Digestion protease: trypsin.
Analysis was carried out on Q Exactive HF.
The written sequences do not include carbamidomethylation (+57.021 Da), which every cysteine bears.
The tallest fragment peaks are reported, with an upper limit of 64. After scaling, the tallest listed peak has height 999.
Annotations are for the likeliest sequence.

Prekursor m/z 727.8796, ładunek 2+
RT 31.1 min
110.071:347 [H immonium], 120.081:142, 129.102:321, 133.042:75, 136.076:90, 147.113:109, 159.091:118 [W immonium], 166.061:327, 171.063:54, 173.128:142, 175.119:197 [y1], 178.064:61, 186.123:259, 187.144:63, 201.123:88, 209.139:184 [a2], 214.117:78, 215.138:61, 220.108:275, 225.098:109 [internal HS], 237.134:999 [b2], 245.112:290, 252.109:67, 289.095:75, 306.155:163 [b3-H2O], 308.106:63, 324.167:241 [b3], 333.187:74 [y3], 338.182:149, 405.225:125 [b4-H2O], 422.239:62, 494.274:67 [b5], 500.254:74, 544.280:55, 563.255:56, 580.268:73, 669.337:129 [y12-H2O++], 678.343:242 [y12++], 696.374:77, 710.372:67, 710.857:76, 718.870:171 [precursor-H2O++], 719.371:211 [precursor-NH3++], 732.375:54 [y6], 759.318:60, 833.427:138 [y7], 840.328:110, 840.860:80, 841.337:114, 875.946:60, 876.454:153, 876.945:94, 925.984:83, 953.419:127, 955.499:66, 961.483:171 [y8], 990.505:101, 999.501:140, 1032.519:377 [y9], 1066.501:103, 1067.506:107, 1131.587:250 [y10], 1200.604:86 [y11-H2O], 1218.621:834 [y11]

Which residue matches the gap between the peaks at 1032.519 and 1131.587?
It works out to 99.068, which fits valine (V) (residue mass 99.068).

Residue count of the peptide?
Residue count: 13.

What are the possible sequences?
VHSVAQTNWVASR
Match probability: 0.99
Lower-ranked matches: none found

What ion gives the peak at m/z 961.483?
m/z 961.483 is identified as y8, representing the last 8 residues (QTNWVASR), charge 1+.

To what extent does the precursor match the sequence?
The calculated m/z equals 727.8786; accordingly, the error equals +1.4 ppm.